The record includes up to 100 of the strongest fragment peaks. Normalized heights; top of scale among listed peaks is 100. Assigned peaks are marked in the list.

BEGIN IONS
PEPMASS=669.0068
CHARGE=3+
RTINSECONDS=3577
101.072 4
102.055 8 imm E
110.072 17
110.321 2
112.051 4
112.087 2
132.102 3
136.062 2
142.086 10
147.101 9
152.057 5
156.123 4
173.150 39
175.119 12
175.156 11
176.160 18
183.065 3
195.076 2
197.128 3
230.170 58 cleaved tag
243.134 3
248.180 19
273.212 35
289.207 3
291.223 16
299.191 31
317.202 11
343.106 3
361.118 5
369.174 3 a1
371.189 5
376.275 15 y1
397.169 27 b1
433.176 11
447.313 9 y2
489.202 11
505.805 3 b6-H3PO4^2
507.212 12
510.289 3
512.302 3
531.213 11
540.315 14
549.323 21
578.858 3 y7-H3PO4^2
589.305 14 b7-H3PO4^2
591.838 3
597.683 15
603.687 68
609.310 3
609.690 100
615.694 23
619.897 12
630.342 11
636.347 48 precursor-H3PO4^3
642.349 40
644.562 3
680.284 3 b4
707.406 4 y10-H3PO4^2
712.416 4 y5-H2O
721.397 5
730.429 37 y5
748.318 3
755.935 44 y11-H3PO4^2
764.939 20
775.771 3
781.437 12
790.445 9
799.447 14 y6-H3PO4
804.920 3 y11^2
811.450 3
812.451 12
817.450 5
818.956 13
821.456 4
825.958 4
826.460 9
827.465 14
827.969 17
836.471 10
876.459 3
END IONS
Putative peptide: [TMT6plex]-S[Phospho]PGEAK[TMT6plex]S[Phospho]PGEAK[TMT6plex] - 99%
Formula: C72[13C]12H142N17[15N]3O31P2 | Monoisotopic mass: 2003.9939 Da | Mass error: +2.3 ppm | Matched intensity: 27% | Bond coverage: 5 of 11 | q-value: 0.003 | Source protein: Neurofilament heavy polypeptide (Nefh, P19246)

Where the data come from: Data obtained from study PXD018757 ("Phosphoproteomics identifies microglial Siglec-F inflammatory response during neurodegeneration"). Sample source (organism): Mus musculus. Enzyme used for proteolysis: trypsin. Fragmentation: HCD.